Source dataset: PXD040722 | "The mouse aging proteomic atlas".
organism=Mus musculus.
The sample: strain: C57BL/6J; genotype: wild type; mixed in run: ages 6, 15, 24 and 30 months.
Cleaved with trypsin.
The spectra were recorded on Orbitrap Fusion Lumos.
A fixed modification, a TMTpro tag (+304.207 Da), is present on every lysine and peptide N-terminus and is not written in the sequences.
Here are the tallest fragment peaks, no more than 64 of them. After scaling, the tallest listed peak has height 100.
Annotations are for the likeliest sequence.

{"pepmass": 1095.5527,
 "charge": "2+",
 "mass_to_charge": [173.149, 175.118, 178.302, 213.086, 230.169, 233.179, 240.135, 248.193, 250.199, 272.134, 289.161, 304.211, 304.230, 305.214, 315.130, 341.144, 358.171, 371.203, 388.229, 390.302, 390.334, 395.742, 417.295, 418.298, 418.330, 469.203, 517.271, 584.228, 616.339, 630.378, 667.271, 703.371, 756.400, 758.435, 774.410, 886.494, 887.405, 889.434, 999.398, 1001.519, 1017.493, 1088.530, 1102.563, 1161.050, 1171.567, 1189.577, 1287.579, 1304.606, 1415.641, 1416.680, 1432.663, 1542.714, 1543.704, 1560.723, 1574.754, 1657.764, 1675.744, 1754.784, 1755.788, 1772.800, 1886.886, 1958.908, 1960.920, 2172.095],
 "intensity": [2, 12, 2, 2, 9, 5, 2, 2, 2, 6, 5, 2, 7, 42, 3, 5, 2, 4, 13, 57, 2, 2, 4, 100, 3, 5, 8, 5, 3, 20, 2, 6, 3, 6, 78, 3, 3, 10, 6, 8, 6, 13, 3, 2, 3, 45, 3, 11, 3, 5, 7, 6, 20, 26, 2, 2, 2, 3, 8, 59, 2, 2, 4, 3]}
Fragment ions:
175.118  y1
213.086  int. PD
272.134  y2-17
289.161  y2
305.214  tag ion
315.130  int. AQD
341.144  int. PDQ
371.203  y3-17
388.229  y3
390.302  a1
418.298  b1
469.203  int. PDQQ
517.271  y4
584.228  int. PDQQD
616.339  y5
630.378  b3
703.371  y6
756.400  y7-18
758.435  b4
774.410  y7
886.494  b5
889.434  y8
1001.519  b6
1017.493  y9
1088.530  y10
1102.563  b7
1171.567  y11-18
1189.577  y11
1287.579  y12-17
1304.606  y12
1415.641  y13-17
1416.680  b10
1432.663  y13
1542.714  y14-18
1543.704  y14-17
1560.723  y14
1574.754  b12
1675.744  y15
1754.784  y16-18
1755.788  y16-17
1772.800  y16
Sequence: LPDQQDTAQDASVEVNR
P(correct): 99%
Alternatives: n/a
Modifications: only the fixed ones; Elemental formula: C84[13C]7H149N25[15N]2O35; Calculated monoisotopic mass: 2189.0885 Da; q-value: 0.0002; Organism: Mus musculus; Measured neutral mass: 2189.091 Da